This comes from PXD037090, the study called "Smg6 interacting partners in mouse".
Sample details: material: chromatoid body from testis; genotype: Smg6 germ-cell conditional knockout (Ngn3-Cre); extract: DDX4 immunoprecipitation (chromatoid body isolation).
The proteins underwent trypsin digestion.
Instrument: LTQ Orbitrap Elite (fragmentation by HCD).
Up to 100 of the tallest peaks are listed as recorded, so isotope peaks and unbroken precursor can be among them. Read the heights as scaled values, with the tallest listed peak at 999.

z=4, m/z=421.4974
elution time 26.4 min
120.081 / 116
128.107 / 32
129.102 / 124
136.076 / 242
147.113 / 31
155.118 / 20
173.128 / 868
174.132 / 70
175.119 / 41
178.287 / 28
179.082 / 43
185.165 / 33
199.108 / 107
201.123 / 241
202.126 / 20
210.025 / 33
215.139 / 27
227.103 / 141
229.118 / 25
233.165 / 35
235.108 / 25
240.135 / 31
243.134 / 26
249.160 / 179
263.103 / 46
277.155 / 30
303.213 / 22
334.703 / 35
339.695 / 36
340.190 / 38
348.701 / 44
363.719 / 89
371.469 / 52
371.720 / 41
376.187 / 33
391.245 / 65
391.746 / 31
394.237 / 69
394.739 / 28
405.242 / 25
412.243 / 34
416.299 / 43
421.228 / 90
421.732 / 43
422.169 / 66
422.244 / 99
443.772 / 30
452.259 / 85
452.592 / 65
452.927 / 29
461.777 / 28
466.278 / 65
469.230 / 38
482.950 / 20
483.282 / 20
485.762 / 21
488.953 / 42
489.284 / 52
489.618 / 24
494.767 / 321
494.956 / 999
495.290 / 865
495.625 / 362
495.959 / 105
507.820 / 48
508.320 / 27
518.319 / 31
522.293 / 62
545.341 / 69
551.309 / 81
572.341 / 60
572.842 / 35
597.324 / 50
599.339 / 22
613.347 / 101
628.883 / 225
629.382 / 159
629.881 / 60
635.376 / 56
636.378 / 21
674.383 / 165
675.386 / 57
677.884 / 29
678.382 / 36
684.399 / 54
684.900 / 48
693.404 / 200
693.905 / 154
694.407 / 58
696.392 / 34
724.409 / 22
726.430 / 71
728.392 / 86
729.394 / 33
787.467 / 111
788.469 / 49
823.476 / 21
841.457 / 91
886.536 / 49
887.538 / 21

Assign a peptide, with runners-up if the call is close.
TVPEIEKVIEELRK, probability 99%

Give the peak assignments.
y12^3 at 494.956, a2 at 173.128, y12^3 iso1 at 495.290, y12^3 iso2 at 495.625, b2 at 201.123, y10^2 at 628.883, y11^2 at 693.404, y5 at 674.383, y10^2 iso1 at 629.382, y11^2 iso1 at 693.905, int. PE at 227.103, y1-18 at 129.102, y6 at 787.467, int. PE-28 at 199.108, y12^3 iso3 at 495.959, a2 iso1 at 174.132, y4 at 545.341, y6^2 at 394.237, b5-18 at 522.293, y9^2 at 572.341, y10^2 iso2 at 629.881, y11^2 iso2 at 694.407, y5 iso1 at 675.386, y11-18^2 at 684.399, y12^4 at 371.469, int. PEIEK at 597.324, y7 at 886.536, y6 iso1 at 788.469, y11-18^2 iso1 at 684.900, y8^2 at 507.820, y3 at 416.299, y12^4 iso1 at 371.720, int. PEIE at 469.230, int. PEI at 340.190, y9^2 iso1 at 572.842, int. PEIEKV at 696.392, y1 at 147.113, y7^2 at 443.772, y6^2 iso1 at 394.739, int. EI-28 at 215.139, y8^2 iso1 at 508.320, int. EI at 243.134, y2 at 303.213, y7 iso1 at 887.538, b2 iso1 at 202.126